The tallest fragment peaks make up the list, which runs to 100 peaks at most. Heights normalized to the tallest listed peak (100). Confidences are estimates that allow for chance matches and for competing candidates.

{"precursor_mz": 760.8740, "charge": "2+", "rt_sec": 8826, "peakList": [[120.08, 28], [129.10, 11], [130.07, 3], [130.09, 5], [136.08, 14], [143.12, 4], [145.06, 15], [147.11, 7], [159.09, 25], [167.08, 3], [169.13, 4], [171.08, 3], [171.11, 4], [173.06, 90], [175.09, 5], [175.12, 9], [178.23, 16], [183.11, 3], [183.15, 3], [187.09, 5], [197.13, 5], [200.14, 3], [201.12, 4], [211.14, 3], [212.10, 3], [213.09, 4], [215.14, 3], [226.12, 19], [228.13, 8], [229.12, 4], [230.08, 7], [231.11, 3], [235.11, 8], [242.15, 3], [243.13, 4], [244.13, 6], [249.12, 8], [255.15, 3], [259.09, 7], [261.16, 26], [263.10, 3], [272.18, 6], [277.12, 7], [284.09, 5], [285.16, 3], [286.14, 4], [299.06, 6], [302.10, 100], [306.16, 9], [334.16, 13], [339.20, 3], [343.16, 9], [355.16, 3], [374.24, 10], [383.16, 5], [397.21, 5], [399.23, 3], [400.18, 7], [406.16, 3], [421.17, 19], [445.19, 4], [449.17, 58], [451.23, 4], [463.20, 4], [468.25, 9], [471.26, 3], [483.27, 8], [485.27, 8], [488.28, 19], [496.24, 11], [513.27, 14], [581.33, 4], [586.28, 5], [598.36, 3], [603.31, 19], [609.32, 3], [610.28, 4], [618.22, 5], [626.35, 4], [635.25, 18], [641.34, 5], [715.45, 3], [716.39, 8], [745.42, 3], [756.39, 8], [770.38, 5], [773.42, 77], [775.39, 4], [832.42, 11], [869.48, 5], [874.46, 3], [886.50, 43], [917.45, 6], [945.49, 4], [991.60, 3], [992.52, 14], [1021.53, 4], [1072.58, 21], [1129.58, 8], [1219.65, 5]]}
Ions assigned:
120.08,imm. F
129.10,y1-H2O
130.09,y1-NH3
143.12,internal-LG-CO
145.06,a1
147.11,y1
159.09,imm. W
171.11,internal-LG
173.06,b1
200.14,internal-NL-CO
201.12,internal-LD-CO
228.13,internal-NL
229.12,internal-LD
230.08,internal-DN
244.13,y2-NH3
249.12,internal-EF-CO
261.16,y2
277.12,internal-EF
284.09,b2-H2O
286.14,internal-GLD
302.10,b2
306.16,internal-FW-CO
334.16,internal-FW
343.16,internal-LDN
374.24,y3
399.23,internal-LGLD
400.18,internal-GLDN
421.17,a3
445.19,internal-EFW-H2O
449.17,b3
463.20,internal-EFW
471.26,y4-NH3
488.28,y4
586.28,y5-NH3
603.31,y5
635.25,b4
716.39,y6
756.39,y7-NH3
773.42,y7
869.48,y8-NH3
886.50,y8
1072.58,y9
1219.65,y10
Proposed peptides:
#1 [Carbamyl]-EEFWLGLDNLNK 90%
Elemental formula: C69H101N17O22
Monoisotopic mass: 1519.7307 Da
Mass error: +1.8 ppm
Cleavages seen: 11 of 11
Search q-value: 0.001
Source protein: Tenascin (TNC, P24821)
Position in protein: 2052-2063
Species: Homo sapiens
Order taken from the database: none

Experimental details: Sample origin: Homo sapiens. Sample conditions: material: annulus fibrosus; clinical group: adolescent idiopathic scoliosis (young, non-degenerated); treatment: ex vivo explant culture with heavy arginine and lysine in hypoxia (1% oxygen); time: 7 days; medium: arginine- and lysine-free alpha-MEM with 10% dialysed FBS, Arg6 and Lys4. The peptides result from digestion with trypsin. Tandem mass spectra were obtained on Orbitrap Fusion Lumos by means of HCD fragmentation.